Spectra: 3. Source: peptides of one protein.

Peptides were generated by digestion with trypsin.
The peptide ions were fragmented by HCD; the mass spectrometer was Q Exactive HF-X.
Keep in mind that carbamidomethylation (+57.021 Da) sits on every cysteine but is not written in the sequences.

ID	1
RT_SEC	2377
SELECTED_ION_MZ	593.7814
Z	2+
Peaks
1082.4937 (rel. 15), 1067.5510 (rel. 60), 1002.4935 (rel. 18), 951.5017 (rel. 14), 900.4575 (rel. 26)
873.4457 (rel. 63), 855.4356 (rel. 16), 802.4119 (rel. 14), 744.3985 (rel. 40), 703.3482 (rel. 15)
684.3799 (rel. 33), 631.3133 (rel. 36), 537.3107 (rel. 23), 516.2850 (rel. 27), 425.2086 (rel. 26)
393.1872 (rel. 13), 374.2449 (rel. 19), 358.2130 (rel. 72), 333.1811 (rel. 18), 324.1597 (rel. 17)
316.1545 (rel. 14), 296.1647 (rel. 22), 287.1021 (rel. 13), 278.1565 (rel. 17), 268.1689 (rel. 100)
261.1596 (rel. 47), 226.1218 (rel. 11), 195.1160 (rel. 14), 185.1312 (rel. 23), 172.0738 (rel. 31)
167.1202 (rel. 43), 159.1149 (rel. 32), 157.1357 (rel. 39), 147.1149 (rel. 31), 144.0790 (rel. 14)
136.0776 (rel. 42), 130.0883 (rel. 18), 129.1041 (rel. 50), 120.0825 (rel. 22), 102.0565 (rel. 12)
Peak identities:
immonium E 102.0565
immonium F 120.0825
y(1)-H2O 129.1041
y(1)-NH3 130.0883
immonium Y 136.0776
a(2) 144.0790
y(1) 147.1149
b(2) 172.0738
y(2) 261.1596
b(3) 287.1021
y(3) 374.2449
y(4) 537.3107
y(5) 684.3799
y(7) 900.4575
Suggested sequence: NGDSEFYLNK
Match confidence: 99%
Not ruled out: n/a

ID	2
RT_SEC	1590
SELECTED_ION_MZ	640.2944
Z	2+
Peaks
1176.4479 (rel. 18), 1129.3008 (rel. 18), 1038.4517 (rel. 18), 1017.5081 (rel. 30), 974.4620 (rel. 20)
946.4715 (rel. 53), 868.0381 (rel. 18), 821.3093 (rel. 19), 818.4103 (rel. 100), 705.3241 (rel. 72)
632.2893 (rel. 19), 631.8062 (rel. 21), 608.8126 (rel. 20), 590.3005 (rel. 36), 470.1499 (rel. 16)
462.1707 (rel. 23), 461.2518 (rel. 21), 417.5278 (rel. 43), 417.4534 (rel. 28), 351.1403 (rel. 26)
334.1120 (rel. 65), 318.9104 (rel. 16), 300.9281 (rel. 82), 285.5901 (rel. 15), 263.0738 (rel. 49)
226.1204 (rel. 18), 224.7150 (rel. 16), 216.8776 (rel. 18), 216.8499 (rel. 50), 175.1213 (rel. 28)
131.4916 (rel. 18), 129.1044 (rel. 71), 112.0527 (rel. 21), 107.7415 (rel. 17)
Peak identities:
y(1) 175.1213
b(2) 263.0738
b(3) 334.1120
y(4) 461.2518
b(4) 462.1707
y(5) 590.3005
y(6) 705.3241
y(7) 818.4103
y(8) 946.4715
y(9) 1017.5081
Suggested sequence: M(+15.99)DAQLDESQAR
Match confidence: 99%
Not ruled out: n/a

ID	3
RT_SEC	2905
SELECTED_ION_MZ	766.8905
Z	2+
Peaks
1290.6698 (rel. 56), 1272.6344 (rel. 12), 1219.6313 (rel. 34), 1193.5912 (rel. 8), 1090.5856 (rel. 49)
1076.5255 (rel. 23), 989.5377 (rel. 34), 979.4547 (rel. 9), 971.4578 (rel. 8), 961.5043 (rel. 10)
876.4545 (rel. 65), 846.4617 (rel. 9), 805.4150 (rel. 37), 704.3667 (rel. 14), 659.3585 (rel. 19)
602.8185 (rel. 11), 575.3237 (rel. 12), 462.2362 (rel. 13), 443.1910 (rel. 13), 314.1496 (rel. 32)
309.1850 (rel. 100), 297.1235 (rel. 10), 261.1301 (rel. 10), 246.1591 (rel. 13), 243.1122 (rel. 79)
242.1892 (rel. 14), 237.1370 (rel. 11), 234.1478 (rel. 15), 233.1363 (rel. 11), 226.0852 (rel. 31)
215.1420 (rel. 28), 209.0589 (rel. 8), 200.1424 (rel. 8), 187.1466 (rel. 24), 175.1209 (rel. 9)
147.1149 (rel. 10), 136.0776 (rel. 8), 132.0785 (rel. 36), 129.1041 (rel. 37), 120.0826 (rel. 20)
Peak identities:
y(1) 175.1209
internal-TL-CO 187.1466
internal-TL 215.1420
b(2)-NH3 226.0852
b(2) 243.1122
y(2) 246.1591
b(3)-NH3 297.1235
b(3) 314.1496
b(4) 443.1910
y(4) 462.2362
y(5) 575.3237
y(6) 704.3667
y(7) 805.4150
y(8) 876.4545
y(9) 989.5377
y(10) 1090.5856
y(11) 1219.6313
y(12) 1290.6698
Suggested sequence: NQAETLATEISEAR
Match confidence: 99%
Not ruled out: n/a

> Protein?
Chromosome partition protein Smc (smc, A0AAW9JV18, Carnobacterium maltaromaticum).

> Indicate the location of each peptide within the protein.
NGDSEFYLNK (107-116), NQAETLATEISEAR (246-259), MDAQLDESQAR (279-289).

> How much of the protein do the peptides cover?
The peptides cover 35 of the 1190 residues, i.e. 3%.